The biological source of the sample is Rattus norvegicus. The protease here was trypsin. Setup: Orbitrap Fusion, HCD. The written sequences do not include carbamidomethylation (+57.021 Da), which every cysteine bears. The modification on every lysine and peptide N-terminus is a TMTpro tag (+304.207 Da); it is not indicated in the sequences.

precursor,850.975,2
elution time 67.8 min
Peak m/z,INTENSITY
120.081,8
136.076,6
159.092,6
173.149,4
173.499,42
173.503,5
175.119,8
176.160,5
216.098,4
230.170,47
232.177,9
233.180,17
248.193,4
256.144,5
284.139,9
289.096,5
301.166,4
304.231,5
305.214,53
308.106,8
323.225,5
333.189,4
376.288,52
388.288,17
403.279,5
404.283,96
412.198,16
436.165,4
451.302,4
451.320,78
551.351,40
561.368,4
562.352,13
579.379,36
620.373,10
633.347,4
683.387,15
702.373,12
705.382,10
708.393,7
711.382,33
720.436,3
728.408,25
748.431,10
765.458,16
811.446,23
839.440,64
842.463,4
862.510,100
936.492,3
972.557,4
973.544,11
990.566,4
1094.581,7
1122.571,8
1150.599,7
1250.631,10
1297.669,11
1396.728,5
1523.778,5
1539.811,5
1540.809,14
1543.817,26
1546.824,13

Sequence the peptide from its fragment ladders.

Precursor (2+) at m/z 850.975: neutral mass 1699.935 Da.

y series, reading in from the C-terminus, initial value water plus a proton (19.018):
y1 451.320: +432.302 = K(+304.21)
y2 579.379: +128.059 = Q
y3 765.458: +186.079 = W
y4 862.510: +97.052 = P
y5 990.566: +128.056 = Q
y6 1150.599: +160.033 = C(+57.02)
y7 1297.669: +147.070 = F
The last y ion falls 403.27 short of MH+, which corresponds to V with the terminal +304.21

b ladder, read from the N-terminal end, beginning with a proton (1.007):
b1 404.283: +403.276 = V with the terminal +304.21
b2 551.351: +147.068 = F
b3 711.382: +160.031 = C(+57.02)
b4 839.440: +128.058 = Q
b5 936.492: +97.052 = P
b6 1122.571: +186.079 = W
b7 1250.631: +128.060 = Q
From the end of the b ladder to the whole peptide (MH+, less water): 432.30 = K(+304.21)

Calculated mass 1699.937 Da; matched peptide VFCQPWQK.

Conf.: 0.99
Fragment assignments:
120.081 → immonium F
159.092 → immonium W
256.144 → int. PW-CO
284.139 → int. PW
289.096 → int. CQ
305.214 → intact tag
308.106 → int. FC
376.288 → a1
404.283 → b1
412.198 → int. QPW
436.165 → int. FCQ
451.320 → y1
551.351 → b2
561.368 → y2-H2O
562.352 → y2-NH3
579.379 → y2
683.387 → a3
711.382 → b3
748.431 → y3-NH3
765.458 → y3
811.446 → a4
839.440 → b4
842.463 → precursor-NH3^2
862.510 → y4
936.492 → b5
973.544 → y5-NH3
990.566 → y5
1094.581 → a6
1122.571 → b6
1150.599 → y6
1250.631 → b7
1297.669 → y7